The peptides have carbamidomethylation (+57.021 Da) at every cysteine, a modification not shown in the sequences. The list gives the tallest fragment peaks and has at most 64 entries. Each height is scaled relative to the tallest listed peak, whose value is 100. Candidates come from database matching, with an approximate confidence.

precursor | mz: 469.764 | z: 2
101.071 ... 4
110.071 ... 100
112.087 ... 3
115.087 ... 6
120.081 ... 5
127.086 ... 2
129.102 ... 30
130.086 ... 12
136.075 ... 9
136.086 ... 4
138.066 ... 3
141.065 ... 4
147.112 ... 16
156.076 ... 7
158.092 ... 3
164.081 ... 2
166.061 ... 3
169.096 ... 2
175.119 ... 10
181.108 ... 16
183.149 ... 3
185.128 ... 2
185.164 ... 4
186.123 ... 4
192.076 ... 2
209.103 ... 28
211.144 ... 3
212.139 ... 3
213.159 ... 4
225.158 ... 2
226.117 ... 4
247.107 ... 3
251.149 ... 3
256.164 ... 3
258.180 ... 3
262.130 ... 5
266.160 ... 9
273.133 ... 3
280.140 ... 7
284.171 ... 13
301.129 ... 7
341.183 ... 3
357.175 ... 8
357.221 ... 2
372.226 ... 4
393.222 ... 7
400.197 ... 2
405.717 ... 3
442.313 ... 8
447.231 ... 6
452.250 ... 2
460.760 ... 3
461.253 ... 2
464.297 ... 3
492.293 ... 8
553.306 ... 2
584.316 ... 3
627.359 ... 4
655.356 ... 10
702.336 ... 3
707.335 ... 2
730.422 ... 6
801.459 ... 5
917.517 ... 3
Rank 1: HAALVYHK [0.99]
PTMs: none; Chemical formula: C44H67N13O10; Theoretical neutral mass: 937.5134 Da; Explained intensity: 71%; Backbone bonds with an ion: 7 of 7; Source protein: Nuclear inhibitor of protein phosphatase 1 (PPP1R8, Q12972); Position in protein: 71-78; Protein's organism: Homo sapiens; Neutral mass: 937.513 Da; Order taken from the database: none
Identified fragments: immonium H (110.071) | y_1-18 (129.102) | y_1-17 (130.086) | immonium Y (136.075) | y_1 (147.112) | a_2 (181.108) | AL internal (185.128) | LV-28 internal (185.164) | b_2 (209.103) | LV internal (213.159) | AAL internal (256.164) | b_3-18 (262.130) | y_2-18 (266.160) | YH-28 internal (273.133) | b_3 (280.140) | y_2 (284.171) | YH internal (301.129) | b_4 (393.222) | VYH internal (400.197) | y_3 (447.231) | parent-18^2 (460.760) | parent-17^2 (461.253) | a_5 (464.297) | b_5 (492.293) | a_6 (627.359) | b_6 (655.356) | y_6 (730.422) | y_7 (801.459)

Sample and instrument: Species of origin: Homo sapiens. The sample: run type: fraction series; strain: MHCC97H; material: cells; health: hepatocellular carcinoma; method: Q Exactive, data-dependent LC-MS/MS. The fragmentation method was HCD.